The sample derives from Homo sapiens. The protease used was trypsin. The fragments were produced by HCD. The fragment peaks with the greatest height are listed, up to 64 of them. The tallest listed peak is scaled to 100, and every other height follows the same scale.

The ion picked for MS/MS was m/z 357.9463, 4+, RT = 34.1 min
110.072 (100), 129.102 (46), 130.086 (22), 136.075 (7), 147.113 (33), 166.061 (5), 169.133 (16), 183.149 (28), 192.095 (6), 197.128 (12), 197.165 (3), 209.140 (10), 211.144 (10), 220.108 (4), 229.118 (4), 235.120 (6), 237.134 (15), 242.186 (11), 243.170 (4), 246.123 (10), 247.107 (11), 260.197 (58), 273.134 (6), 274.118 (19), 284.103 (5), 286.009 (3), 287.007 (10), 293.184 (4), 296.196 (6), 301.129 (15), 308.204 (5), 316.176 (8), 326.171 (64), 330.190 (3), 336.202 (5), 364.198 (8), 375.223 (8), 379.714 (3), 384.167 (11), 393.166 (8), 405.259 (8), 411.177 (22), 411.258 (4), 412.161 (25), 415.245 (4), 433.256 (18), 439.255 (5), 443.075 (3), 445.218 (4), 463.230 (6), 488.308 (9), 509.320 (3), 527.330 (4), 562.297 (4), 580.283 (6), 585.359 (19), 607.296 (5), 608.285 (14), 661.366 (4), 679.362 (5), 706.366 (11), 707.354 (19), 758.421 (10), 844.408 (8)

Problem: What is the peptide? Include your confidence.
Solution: (pyro)-QYHPVVHPLDLK [99%]

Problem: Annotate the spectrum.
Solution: H immonium (110.072) | y1-H2O (129.102) | y1-NH3 (130.086) | Y immonium (136.075) | y1 (147.113) | int PV-CO (169.133) | int PL-CO (183.149) | int PV (197.128) | int VH-CO (209.140) | int PL (211.144) | int LD (229.118) | int HP (235.120) | int VH (237.134) | y2-H2O (242.186) | y2-NH3 (243.170) | a2 (247.107) | y2 (260.197) | int YH-CO (273.134) | y5^2+ (293.184) | int PVV (296.196) | int YH (301.129) | int PLD (326.171) | y11^4+ (330.190) | int VVH (336.202) | y3 (375.223) | a3 (384.167) | b3 (412.161) | int HPVV (433.256) | int PLDL (439.255) | int HPLD (463.230) | y4 (488.308) | a5 (580.283) | y5 (585.359) | b5 (608.285) | b6 (707.354) | b7 (844.408)